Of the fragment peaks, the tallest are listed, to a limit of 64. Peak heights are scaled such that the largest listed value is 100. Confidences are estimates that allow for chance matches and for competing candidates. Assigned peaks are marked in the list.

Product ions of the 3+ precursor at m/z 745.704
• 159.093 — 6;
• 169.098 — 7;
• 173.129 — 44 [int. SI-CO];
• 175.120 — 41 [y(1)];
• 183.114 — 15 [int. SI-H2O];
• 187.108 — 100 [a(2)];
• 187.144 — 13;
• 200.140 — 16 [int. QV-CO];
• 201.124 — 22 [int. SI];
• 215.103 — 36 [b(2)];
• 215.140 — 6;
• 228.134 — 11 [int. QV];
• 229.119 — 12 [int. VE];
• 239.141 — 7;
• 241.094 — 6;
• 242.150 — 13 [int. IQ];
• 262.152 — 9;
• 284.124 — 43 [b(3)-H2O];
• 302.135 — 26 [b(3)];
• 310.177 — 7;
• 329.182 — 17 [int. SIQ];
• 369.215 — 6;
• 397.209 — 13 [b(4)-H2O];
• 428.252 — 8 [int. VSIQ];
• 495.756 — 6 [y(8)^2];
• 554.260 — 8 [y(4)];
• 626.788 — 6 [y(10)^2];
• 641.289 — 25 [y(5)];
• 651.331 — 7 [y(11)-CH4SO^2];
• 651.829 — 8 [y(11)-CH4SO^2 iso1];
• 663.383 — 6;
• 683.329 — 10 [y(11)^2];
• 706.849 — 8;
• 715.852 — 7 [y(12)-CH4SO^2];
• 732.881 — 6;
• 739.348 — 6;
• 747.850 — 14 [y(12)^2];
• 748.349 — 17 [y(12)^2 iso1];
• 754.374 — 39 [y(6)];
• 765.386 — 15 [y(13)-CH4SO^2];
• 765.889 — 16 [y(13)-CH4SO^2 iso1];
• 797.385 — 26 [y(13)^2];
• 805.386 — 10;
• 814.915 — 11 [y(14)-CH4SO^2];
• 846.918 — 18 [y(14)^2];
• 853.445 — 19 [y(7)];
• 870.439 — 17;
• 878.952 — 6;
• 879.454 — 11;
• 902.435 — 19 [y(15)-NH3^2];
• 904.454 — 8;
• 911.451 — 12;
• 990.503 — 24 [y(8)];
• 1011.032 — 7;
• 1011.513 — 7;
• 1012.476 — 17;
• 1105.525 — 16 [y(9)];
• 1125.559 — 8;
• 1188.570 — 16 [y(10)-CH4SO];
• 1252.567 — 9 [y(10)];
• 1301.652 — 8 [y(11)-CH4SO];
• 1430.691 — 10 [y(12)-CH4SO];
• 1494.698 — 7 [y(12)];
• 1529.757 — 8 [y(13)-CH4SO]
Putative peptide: DVSIQVVELM(+15.99)DHVLSTYDR - almost certain, 99%
PTMs: oxidation on M10 | Formula: C96H155N25O34S | Monoisotopic mass: 2234.0889 Da | Matched intensity: 80% | Bond coverage: 14 of 18 | Precursor neutral mass: 2234.090 Da | Order not fixed by the main ion series: D1-V2, I4-Q5, T16-D18

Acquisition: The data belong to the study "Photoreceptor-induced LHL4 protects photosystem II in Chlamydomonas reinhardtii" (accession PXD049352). Species: Chlamydomonas reinhardtii. Cleaved with trypsin. Source instrument: Orbitrap Exploris 480.